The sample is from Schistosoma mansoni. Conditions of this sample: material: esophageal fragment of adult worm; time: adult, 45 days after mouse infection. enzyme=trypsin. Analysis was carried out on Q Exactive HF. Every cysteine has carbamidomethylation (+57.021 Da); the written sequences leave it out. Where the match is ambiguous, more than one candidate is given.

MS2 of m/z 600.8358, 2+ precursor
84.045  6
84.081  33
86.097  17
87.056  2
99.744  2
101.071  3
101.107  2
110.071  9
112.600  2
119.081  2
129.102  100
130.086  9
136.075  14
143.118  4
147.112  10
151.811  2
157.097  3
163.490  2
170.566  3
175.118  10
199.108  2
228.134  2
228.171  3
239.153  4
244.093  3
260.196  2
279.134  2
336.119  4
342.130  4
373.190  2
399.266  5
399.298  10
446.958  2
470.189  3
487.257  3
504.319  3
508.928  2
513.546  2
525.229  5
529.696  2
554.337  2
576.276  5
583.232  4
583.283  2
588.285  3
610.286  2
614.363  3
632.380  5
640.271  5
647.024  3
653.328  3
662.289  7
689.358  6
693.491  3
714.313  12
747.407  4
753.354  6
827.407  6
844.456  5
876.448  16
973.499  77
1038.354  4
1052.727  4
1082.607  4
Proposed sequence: VKPEDQMLLK
Estimated confidence: confident, 99%
Elemental formula: C53H93N13O16S
Precursor error: -1.1 ppm
Share of listed intensity explained: 64%
Bond coverage: 7 of 9
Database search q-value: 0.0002
Residues the ladder does not order: V1-K2, M7-L8
Identified fragments: Imm-E-H2O at 84.045 | Imm-K-NH3 at 84.081 | Imm-L/I at 86.097 | Imm-Q at 101.071 | Imm-K at 101.107 | y1-H2O at 129.102 | y1-NH3 at 130.086 | y1 at 147.112 | b2 at 228.171 | y2 at 260.196 | int PED at 342.130 | int QML at 373.190 | int PEDQ at 470.189 | y8²⁺ at 487.257 | y4 at 504.319 | y5 at 632.380 | int PEDQML at 714.313 | y6 at 747.407 | y7 at 876.448 | y8 at 973.499